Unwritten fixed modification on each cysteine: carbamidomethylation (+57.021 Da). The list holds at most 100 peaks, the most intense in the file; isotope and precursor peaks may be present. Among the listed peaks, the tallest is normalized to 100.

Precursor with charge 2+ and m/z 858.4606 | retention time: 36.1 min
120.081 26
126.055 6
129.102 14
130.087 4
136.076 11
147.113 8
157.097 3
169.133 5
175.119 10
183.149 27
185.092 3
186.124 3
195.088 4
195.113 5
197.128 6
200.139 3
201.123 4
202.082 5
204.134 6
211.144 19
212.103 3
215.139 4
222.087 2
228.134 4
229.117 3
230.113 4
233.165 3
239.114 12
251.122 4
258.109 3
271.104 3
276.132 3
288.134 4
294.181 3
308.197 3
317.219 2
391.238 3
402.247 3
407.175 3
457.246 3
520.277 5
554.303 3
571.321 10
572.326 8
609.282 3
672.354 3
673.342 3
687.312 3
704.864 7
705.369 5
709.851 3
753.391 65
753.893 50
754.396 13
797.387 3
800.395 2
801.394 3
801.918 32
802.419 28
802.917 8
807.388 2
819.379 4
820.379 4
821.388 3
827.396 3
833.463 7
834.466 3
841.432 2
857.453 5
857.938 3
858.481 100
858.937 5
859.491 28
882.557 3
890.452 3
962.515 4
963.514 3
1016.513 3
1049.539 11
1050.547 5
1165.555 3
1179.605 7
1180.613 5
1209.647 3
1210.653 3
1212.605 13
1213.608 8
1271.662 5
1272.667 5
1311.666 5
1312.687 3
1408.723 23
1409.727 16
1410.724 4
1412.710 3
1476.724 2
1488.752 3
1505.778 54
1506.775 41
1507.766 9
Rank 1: LPPPVYSEGNFIQVR
Match probability: 0.99
Runners-up: none
Molecular formula: C80H122N20O22 | Calculated monoisotopic mass: 1714.9043 Da | Matched intensity: 60% | Bonds covered: 10 of 14 | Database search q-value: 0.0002 | Observed mass: 1714.907 Da
Identified fragments:
753.391  y(13)++
1505.778  y(13)+
753.893  y(13)++ isotope
1506.775  y(13)+ isotope
801.918  y(14)++
802.419  y(14)++ isotope
183.149  a(2)+
120.081  imm. F
1408.723  y(12)+
211.144  b(2)+
1409.727  y(12)+ isotope
1212.605  y(10)+
754.396  y(13)++ 2nd isotope
136.076  imm. Y
1049.539  y(9)+
175.119  y(1)+
1507.766  y(13)+ 2nd isotope
802.917  y(14)++ 2nd isotope
1213.608  y(10)+ isotope
833.463  y(7)+
704.864  y(12)++
197.128  internal-PV
169.133  internal-PV-CO
705.369  y(12)++ isotope
195.113  internal-PP
1050.547  y(9)+ isotope
1311.666  y(11)+
228.134  internal-QV
1410.724  y(12)+ 2nd isotope
962.515  y(8)+
200.139  internal-QV-CO
294.181  internal-PPV
308.197  b(3)+
391.238  internal-PPPV
834.466  y(7)+ isotope
1488.752  y(13)-NH3+
402.247  y(3)+
963.514  y(8)+ isotope
457.246  internal-PPVY

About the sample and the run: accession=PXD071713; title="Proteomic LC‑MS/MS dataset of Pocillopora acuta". Origin (species): Pocillopora acuta. Conditions of this sample: material: whole larvae (pool of 10); time: stage 4 settler. enzyme=trypsin. Spectra were acquired by HCD fragmentation; the instrument was Q Exactive HF.